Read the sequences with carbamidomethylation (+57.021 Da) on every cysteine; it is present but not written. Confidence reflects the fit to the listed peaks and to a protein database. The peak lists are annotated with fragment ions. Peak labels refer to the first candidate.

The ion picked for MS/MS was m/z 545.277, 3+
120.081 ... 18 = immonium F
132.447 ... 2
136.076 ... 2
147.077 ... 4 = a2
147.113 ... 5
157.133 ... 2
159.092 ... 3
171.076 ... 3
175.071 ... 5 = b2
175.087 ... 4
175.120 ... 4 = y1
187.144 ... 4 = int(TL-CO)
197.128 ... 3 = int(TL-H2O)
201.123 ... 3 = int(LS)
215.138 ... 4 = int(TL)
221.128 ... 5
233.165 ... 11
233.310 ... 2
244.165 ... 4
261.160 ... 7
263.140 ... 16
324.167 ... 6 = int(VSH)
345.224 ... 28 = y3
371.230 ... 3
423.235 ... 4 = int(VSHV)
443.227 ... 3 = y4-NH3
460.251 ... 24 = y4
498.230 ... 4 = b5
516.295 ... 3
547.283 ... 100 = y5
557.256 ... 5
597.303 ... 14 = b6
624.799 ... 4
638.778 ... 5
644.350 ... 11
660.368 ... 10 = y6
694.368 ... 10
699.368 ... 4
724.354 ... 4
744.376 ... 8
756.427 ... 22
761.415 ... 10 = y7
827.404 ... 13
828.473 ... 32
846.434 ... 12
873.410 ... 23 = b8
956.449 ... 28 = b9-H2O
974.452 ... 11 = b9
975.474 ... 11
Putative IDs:
1) SSVSHVFETLSN(deam)GLR [secure, 99%]
Modified residues: deamidation on N12; Calculated mass: 1632.8107 Da; Share of listed intensity explained: 59%; Neutral mass: 1632.809 Da; Residues the ladder does not order: V3-H5, F7-E8, G13-L14

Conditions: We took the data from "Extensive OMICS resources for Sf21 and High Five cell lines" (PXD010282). Species in the dataset: Spodoptera frugiperda and Trichoplusia ni. Sample conditions: strain: High Five; material: cells; extract: tryptic peptides, high pH reversed-phase prefractionated; method: MaxQuant Andromeda peak list, HCD FTMS. Proteins were proteolysed with trypsin. Where isotope peaks gave a fragment's charge, it was converted to its singly charged m/z.